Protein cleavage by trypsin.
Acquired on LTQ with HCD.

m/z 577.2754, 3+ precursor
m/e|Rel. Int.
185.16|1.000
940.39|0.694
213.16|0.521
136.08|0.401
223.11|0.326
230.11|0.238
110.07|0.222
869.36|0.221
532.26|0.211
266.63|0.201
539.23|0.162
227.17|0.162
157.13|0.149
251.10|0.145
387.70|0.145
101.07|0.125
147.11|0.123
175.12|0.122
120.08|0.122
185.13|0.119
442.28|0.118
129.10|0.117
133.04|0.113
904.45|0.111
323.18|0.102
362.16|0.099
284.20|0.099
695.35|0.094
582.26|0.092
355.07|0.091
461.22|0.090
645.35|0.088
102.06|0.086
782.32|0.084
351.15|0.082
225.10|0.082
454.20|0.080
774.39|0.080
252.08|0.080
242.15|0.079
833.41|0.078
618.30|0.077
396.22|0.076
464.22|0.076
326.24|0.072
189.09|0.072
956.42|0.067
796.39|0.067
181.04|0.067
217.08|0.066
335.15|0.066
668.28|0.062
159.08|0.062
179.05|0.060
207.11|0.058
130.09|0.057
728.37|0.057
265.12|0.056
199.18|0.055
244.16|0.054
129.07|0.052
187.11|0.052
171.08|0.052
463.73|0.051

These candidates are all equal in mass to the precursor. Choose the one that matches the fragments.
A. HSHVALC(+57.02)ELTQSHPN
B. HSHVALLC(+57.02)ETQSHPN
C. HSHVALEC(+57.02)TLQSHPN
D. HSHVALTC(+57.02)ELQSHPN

C, which is HSHVALEC(+57.02)TLQSHPN. b and y ions matched in the spectrum: 11 for A, 10 for B, 15 for C and 11 for D.

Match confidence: confident
Assigned peaks:
230.11,y2
454.20,y4
582.26,y5
695.35,y6
796.39,y7
956.42,y8
225.10,b2
362.16,b3
461.22,b4
532.26,b5
266.63,b5++
645.35,b6
323.18,b6++
774.39,b7
387.70,b7++
284.20,int VAL
101.07,imm(Q)
102.06,imm(E)
110.07,imm(H)
133.04,imm(C(cam))